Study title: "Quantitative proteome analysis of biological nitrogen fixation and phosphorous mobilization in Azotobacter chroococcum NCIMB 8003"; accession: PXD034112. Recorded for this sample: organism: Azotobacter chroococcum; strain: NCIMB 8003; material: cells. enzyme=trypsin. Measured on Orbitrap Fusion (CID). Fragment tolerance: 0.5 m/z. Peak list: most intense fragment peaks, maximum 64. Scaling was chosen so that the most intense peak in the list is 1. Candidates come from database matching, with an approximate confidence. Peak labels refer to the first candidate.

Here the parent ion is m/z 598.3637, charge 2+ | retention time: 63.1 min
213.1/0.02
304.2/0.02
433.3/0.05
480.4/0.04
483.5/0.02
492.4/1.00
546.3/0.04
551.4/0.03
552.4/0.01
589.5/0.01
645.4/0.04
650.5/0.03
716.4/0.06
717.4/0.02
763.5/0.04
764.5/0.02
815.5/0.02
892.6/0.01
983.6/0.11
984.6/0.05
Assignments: 304.2 -> y2 | 433.3 -> y3 | 546.3 -> y4 | 645.4 -> y5 | 716.4 -> y6 | 815.5 -> y7 | 983.6 -> y9 | 492.4 -> y9 2+ | 480.4 -> b5 | 551.4 -> b6 | 650.5 -> b7 | 763.5 -> b8 | 892.6 -> b9 | 552.4 -> b6 iso1 | 717.4 -> y6 iso1 | 764.5 -> b8 iso1 | 984.6 -> y9 iso1
Suggested sequence: VLPAVAVLEER (0.99)
Mods: none
Calculated mass: 1194.6972 Da
Mass error: +13.1 ppm
Share of listed intensity explained: 97%
Observed mass: 1194.713 Da
Residues whose order the peaks leave open: V1-L2, P3-A4, E10-R11